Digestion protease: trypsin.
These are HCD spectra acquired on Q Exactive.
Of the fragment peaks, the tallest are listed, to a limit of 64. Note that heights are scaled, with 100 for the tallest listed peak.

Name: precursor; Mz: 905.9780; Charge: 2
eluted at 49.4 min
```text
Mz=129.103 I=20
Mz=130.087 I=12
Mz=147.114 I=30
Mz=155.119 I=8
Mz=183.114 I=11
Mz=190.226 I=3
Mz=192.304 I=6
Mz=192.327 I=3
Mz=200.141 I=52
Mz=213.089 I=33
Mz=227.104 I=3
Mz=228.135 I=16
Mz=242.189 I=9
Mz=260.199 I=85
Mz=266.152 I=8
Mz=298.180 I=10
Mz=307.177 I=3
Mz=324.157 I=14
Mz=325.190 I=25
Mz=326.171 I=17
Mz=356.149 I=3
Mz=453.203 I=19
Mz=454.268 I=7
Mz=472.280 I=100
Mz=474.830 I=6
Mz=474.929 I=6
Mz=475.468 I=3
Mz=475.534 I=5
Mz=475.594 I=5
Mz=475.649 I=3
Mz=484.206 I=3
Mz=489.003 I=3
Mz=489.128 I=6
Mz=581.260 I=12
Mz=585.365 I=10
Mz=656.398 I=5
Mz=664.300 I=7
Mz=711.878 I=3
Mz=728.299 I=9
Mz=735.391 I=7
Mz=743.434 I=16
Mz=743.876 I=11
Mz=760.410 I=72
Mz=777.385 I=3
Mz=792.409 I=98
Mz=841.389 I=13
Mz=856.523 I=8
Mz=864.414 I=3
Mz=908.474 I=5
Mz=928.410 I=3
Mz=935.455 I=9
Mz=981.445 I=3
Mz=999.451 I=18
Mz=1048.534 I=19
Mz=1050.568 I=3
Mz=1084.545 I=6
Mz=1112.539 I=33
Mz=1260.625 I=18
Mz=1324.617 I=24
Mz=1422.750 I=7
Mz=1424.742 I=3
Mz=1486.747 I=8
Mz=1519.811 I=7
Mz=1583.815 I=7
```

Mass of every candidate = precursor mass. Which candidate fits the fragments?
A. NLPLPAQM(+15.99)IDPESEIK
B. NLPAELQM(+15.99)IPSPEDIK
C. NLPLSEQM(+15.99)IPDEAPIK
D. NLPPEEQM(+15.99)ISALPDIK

NLPPEEQM(+15.99)ISALPDIK (D).

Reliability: near certain
Fragment ions: y1 at 147.114, y2 at 260.199, y4 at 472.280, y5 at 585.365, y6 at 656.398, y7 at 743.434, y8 at 856.523, y13 at 1486.747, y13++ at 743.876, y14 at 1583.815, y14++ at 792.409, b2 at 228.135, b3 at 325.190, y1-H2O at 129.103, y1-NH3 at 130.087, y2-H2O at 242.189, y4-H2O at 454.268, y13-CH4SO at 1422.750, y13-CH4SO++ at 711.878, y14-CH4SO at 1519.811, y14-CH4SO++ at 760.410, b3-H2O at 307.177, a2 at 200.141, internal PD at 213.089, internal PE at 227.104, internal PPE at 324.157, internal LPD at 326.171, internal PEE at 356.149, internal PPEE at 453.203, internal PEEQ at 484.206, internal PPEEQ at 581.260, internal PPEEQM(+15.99) at 728.299